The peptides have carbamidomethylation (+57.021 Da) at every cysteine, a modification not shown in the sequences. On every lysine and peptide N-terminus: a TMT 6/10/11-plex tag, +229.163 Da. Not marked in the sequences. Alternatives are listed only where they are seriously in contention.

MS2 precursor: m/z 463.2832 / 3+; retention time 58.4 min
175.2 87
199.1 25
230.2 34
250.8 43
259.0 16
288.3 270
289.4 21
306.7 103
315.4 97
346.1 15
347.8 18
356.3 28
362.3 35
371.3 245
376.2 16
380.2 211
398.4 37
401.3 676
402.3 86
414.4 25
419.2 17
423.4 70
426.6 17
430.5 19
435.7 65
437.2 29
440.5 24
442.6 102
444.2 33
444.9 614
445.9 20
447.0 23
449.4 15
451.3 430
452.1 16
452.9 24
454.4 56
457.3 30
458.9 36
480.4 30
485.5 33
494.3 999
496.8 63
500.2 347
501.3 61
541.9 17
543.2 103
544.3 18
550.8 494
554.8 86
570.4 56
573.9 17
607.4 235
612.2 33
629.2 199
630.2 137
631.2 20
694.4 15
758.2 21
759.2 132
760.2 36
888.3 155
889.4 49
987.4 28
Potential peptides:
* IVTSEEVIIR (very strong)
Mods: only the fixed ones
Monoisotopic mass: 1386.8285 Da
Explained intensity: 75%
Backbone bonds with an ion: 7 of 9
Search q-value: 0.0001
Source protein: Neuroplastin (Nptn, P97300)
Location: 150-159
Order not shown by the fragments: I1-T3
What each peak is:
175.2 → y1
288.3 → y2
401.3 → y3
500.2 → y4
629.2 → y5
315.4 → y5++
758.2 → y6
423.4 → y7++
543.2 → b3
759.2 → b5
888.3 → b6
444.9 → b6++
987.4 → b7
494.3 → b7++
550.8 → b8++
607.4 → b9++
435.7 → b6-H2O++
371.3 → b5-H2O++ or y6-NH3++
380.2 → b5++ or y6++
402.3 → y3 13C
501.3 → y4 13C
544.3 → b3 13C
760.2 → b5 13C
889.4 → b6 13C

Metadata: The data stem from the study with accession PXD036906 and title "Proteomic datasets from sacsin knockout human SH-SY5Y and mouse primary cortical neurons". The sample originates from Mus musculus. Digested with trypsin. These are CID spectra. Fragment masses are of low resolution, good to about 0.5 m/z.